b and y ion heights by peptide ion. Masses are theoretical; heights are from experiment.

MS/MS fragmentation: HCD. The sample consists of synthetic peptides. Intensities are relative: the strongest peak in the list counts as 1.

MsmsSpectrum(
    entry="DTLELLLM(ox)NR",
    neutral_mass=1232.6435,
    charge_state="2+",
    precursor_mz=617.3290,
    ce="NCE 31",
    ms2={175.119: (0.092, "y1"), 217.082: (0.386, "b2"), 289.162: (0.172, "y2"), 330.166: (0.249, "b3"), 331.686: (0.034, "y5++"), 388.228: (0.037, "y6++"), 436.197: (0.438, "y3"), 459.209: (0.445, "b4"), 549.281: (0.905, "y4"), 572.293: (0.196, "b5"), 662.365: (1.000, "y5"), 685.377: (0.071, "b6"), 775.449: (0.938, "y6"), 798.461: (0.014, "b7"), 904.492: (0.757, "y7"), 1017.576: (0.162, "y8")}
)

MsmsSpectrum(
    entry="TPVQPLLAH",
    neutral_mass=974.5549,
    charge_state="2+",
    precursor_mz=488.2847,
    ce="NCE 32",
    ms2={156.077: (0.912, "y1"), 199.108: (0.323, "b2"), 227.114: (0.391, "y2"), 275.671: (0.032, "y5++"), 298.176: (0.218, "b3"), 340.198: (0.188, "y3"), 426.235: (0.213, "b4"), 437.761: (0.269, "y8++"), 453.282: (0.063, "y4"), 550.335: (1.000, "y5"), 636.372: (0.040, "b6"), 678.393: (0.129, "y6"), 749.456: (0.029, "b7"), 777.462: (0.221, "y7"), 820.493: (0.034, "b8"), 874.515: (0.046, "y8")}
)

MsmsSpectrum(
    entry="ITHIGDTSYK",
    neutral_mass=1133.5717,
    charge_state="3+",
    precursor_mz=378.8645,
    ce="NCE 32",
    ms2={147.113: (0.612, "y1"), 199.108: (0.019, "y3++"), 310.176: (0.570, "y2"), 352.198: (0.690, "b3"), 397.208: (0.338, "y3"), 460.727: (0.440, "y8++"), 465.282: (0.043, "b4"), 498.256: (0.474, "y4"), 511.251: (0.189, "y9++"), 613.283: (0.104, "y5"), 637.330: (0.049, "b6"), 670.304: (0.853, "y6"), 783.388: (1.000, "y7")}
)

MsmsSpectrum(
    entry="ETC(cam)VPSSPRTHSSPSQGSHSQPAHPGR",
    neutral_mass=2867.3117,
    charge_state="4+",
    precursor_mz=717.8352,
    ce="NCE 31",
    ms2={175.119: (0.008, "y1"), 231.098: (0.010, "b2"), 329.193: (0.064, "y3"), 391.128: (0.102, "b3"), 490.197: (0.026, "b4"), 634.342: (0.093, "y6"), 703.342: (0.026, "y20+++"), 713.823: (0.065, "b13++"), 721.848: (0.041, "y14++"), 761.364: (0.047, "y22+++"), 762.401: (0.030, "y7"), 793.715: (1.000, "y23+++"), 826.738: (0.113, "y24+++"), 849.433: (0.027, "y8"), 880.081: (0.028, "y25+++"), 1190.068: (0.011, "y23++")}
)

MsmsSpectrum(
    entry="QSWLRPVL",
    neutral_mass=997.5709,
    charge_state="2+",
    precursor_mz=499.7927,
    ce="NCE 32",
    ms2={132.102: (0.271, "y1"), 216.098: (0.122, "b2"), 231.170: (0.037, "y2"), 328.223: (0.198, "y3"), 336.185: (0.007, "b5++"), 384.711: (0.028, "b6++"), 392.247: (0.010, "y6++"), 402.177: (0.044, "b3"), 434.245: (0.264, "b7++"), 484.324: (0.845, "y4"), 597.408: (0.972, "y5"), 671.362: (0.052, "b5"), 768.415: (0.039, "b6"), 783.488: (1.000, "y6"), 867.484: (0.017, "b7"), 870.520: (0.437, "y7")}
)

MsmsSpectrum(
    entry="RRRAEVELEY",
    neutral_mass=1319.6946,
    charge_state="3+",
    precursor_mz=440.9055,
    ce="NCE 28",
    ms2={182.081: (0.414, "y1"), 235.159: (0.005, "b3++"), 270.677: (0.006, "b4++"), 311.124: (0.006, "y2"), 313.210: (0.004, "b2"), 335.199: (0.025, "b5++"), 384.733: (0.018, "b6++"), 449.254: (0.511, "b7++"), 505.796: (0.432, "b8++"), 570.318: (1.000, "b9++")}
)

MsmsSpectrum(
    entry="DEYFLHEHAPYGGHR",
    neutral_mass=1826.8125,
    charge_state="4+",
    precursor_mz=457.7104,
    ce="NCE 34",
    ms2={156.593: (0.037, "y2++"), 175.119: (0.353, "y1"), 185.103: (0.050, "y3++"), 213.614: (0.048, "y4++"), 245.077: (0.374, "b2"), 295.146: (0.063, "y5++"), 312.178: (0.065, "y2"), 343.672: (0.892, "y6++"), 369.199: (0.130, "y3"), 379.191: (0.098, "y7++"), 387.516: (0.180, "y10+++"), 408.140: (0.046, "b3"), 425.211: (0.099, "y11+++"), 426.221: (1.000, "y4"), 447.720: (0.065, "y8++"), 474.234: (0.121, "y12+++"), 506.221: (0.014, "b13+++"), 512.241: (0.078, "y9++"), 528.588: (0.027, "y13+++"), 536.230: (0.044, "b8++"), 580.771: (0.287, "y10++"), 589.284: (0.659, "y5"), 637.313: (0.196, "y11++"), 686.337: (0.846, "y6"), 710.847: (0.069, "y12++"), 757.374: (0.169, "y7"), 894.433: (0.153, "y8"), 1023.476: (0.055, "y9")}
)

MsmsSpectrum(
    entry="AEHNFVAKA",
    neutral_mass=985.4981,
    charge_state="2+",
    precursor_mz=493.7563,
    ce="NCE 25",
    ms2={201.087: (0.180, "b2"), 218.150: (0.214, "y2"), 289.187: (0.174, "y3"), 338.146: (0.086, "b3"), 393.716: (1.000, "y7++"), 449.233: (0.318, "b8++"), 458.238: (0.129, "y8++"), 599.257: (0.125, "b5"), 698.326: (0.387, "b6"), 769.363: (0.647, "b7"), 786.426: (0.167, "y7")}
)

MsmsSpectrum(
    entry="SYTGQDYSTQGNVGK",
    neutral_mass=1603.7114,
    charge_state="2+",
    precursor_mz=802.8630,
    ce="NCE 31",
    ms2={147.113: (0.169, "y1"), 204.134: (0.748, "y2"), 251.103: (0.948, "b2"), 303.203: (0.259, "y3"), 352.150: (0.372, "b3"), 409.172: (0.054, "b4"), 417.246: (0.149, "y4"), 474.267: (0.662, "y5"), 537.230: (0.126, "b5"), 602.326: (0.279, "y6"), 652.257: (0.183, "b6"), 677.815: (0.121, "y13++"), 703.373: (0.497, "y7"), 790.405: (0.959, "y8"), 953.469: (0.844, "y9"), 1068.496: (1.000, "y10"), 1196.554: (0.201, "y11"), 1253.576: (0.675, "y12"), 1354.623: (0.434, "y13")}
)

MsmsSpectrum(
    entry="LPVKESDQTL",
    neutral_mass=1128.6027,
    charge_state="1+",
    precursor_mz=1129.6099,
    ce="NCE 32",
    ms2={211.144: (0.479, "b2"), 310.213: (0.347, "b3"), 438.307: (0.694, "b4"), 567.350: (0.998, "b5"), 654.382: (0.347, "b6"), 769.409: (1.000, "b7"), 820.405: (0.788, "y7"), 897.468: (0.620, "b8"), 919.473: (0.126, "y8"), 998.515: (0.936, "b9"), 1016.526: (0.540, "y9")}
)

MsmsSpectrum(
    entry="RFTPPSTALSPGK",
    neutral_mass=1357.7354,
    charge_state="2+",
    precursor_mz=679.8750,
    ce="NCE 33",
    ms2={147.113: (0.118, "y1"), 204.134: (0.172, "y2"), 301.187: (1.000, "y3"), 304.177: (0.012, "b2"), 388.219: (0.253, "y4"), 394.208: (0.010, "b7++"), 405.224: (0.074, "b3"), 429.727: (0.038, "b8++"), 477.766: (0.010, "y10++"), 486.269: (0.016, "b9++"), 501.303: (0.027, "y5"), 529.785: (0.038, "b10++"), 572.340: (0.016, "y6"), 578.311: (0.003, "b11++"), 606.822: (0.006, "b12++"), 673.388: (0.006, "y7"), 686.362: (0.021, "b6"), 760.420: (0.007, "y8"), 787.410: (0.054, "b7"), 857.473: (0.014, "y9"), 858.447: (0.184, "b8"), 954.525: (0.048, "y10"), 971.531: (0.182, "b9"), 1055.573: (0.003, "y11"), 1058.563: (0.504, "b10"), 1202.642: (0.010, "y12"), 1212.637: (0.033, "b12")}
)

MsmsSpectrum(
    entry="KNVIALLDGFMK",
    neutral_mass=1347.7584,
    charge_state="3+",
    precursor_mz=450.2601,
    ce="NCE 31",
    ms2={147.113: (0.171, "y1"), 243.145: (0.053, "b2"), 263.671: (0.012, "b5++"), 278.153: (0.338, "y2"), 342.214: (0.171, "b3"), 355.681: (0.033, "y6++"), 425.222: (0.089, "y3"), 455.298: (0.237, "b4"), 482.243: (0.462, "y4"), 526.335: (0.863, "b5"), 597.270: (1.000, "y5"), 639.419: (0.721, "b6"), 710.354: (0.626, "y6"), 752.503: (0.018, "b7"), 823.438: (0.105, "y7"), 894.475: (0.057, "y8")}
)

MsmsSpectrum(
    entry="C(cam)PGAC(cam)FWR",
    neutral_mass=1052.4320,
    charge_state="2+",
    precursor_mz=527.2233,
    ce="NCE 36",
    ms2={175.119: (0.160, "y1"), 258.091: (0.039, "b2"), 315.112: (0.123, "b3"), 334.652: (0.020, "y4++"), 361.198: (0.105, "y2"), 386.149: (0.060, "b4"), 447.208: (0.314, "y7++"), 508.267: (0.170, "y3"), 546.180: (0.004, "b5"), 668.297: (0.324, "y4"), 739.334: (0.243, "y5"), 796.356: (1.000, "y6"), 893.409: (0.260, "y7")}
)

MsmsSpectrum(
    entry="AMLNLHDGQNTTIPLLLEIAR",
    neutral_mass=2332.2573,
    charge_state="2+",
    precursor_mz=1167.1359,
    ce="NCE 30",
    ms2={175.119: (0.144, "y1"), 203.085: (0.104, "b2"), 246.156: (0.071, "y2"), 316.169: (0.093, "b3"), 359.240: (0.096, "y3"), 430.212: (0.188, "b4"), 488.283: (0.111, "y4"), 543.296: (0.075, "b5"), 601.367: (0.123, "y5"), 680.355: (0.209, "b6"), 714.451: (0.089, "y6"), 795.382: (0.248, "b7"), 852.403: (0.033, "b8"), 895.992: (0.375, "y16++"), 924.588: (1.000, "y8"), 952.534: (0.107, "y17++"), 980.462: (0.124, "b9"), 1009.555: (0.100, "y18++"), 1037.672: (0.140, "y9"), 1094.505: (0.110, "b10"), 1138.719: (0.115, "y10"), 1195.552: (0.021, "b11"), 1239.767: (0.158, "y11"), 1296.600: (0.034, "b12"), 1353.810: (0.161, "y12"), 1409.684: (0.149, "b13"), 1538.890: (0.249, "y14"), 1653.917: (0.212, "y15"), 1790.976: (0.072, "y16")}
)